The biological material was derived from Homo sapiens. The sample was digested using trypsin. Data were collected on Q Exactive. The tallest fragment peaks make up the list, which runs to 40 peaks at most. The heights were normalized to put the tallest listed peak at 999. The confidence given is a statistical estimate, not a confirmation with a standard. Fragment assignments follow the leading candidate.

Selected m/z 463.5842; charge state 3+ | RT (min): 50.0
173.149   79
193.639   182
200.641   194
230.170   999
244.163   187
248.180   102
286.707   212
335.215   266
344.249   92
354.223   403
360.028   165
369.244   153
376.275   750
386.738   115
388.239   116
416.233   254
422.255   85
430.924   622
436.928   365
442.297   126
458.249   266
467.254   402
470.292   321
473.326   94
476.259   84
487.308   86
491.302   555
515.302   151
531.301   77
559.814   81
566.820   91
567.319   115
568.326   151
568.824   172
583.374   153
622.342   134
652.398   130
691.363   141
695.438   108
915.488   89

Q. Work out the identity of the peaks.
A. 193.639 [b1 2+], 230.170 [whole tag], 244.163 [b2 2+], 335.215 [b4-H3PO4 2+], 376.275 [y1], 430.924 [p-H3PO4 3+], 458.249 [b6-H3PO4 2+], 470.292 [b2-NH3], 491.302 [y2], 583.374 [b3-NH3], 622.342 [y3], 691.363 [y4-H3PO4], 915.488 [b6-H3PO4]

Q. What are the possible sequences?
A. {"[+229.1629]-RTLS[+79.9663]MDK[+229.1629]": "near certain"}